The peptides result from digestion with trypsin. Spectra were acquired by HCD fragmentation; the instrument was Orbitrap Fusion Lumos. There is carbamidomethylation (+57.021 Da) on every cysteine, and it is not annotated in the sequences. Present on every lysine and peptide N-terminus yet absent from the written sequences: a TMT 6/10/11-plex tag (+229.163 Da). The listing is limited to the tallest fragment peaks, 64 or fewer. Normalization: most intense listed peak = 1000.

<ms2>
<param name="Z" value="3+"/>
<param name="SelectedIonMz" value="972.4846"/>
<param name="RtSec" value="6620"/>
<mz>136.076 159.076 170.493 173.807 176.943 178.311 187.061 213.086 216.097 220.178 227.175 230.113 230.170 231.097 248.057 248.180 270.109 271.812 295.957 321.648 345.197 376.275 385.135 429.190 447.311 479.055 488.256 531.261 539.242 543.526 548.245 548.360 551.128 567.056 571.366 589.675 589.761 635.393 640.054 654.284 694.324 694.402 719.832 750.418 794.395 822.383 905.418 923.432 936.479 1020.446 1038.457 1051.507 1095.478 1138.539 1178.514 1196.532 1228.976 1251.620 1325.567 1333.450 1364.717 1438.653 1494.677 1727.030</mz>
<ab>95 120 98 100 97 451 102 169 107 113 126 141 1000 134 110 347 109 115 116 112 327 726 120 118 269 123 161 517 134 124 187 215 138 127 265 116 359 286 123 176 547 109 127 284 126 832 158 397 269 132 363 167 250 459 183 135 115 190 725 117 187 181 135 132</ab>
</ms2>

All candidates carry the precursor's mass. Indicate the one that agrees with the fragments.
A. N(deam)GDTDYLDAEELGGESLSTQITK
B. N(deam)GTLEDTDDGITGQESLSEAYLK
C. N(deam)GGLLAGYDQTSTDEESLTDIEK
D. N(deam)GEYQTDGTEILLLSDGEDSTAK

D fits best. How many b and y ions match? 2 for A, 2 for B, 2 for C and 20 for D.

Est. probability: 99%
Assignments: 136.076: immonium Y | 159.076: internal GT | 213.086: internal TE-H2O | 227.175: internal IL | 230.113: internal QT | 230.170: tag ion | 231.097: internal TE | 345.197: b1 | 376.275: y1 | 447.311: y2 | 531.261: b3 | 548.360: y3 | 635.393: y4 | 694.324: b4 | 750.418: y5 | 822.383: b5 | 905.418: b6-H2O | 923.432: b6 | 936.479: y7 | 1020.446: b7-H2O | 1038.457: b7 | 1051.507: y8 | 1095.478: b8 | 1138.539: y9 | 1178.514: b9-H2O | 1196.532: b9 | 1251.620: y10 | 1325.567: b10 | 1364.717: y11 | 1438.653: b11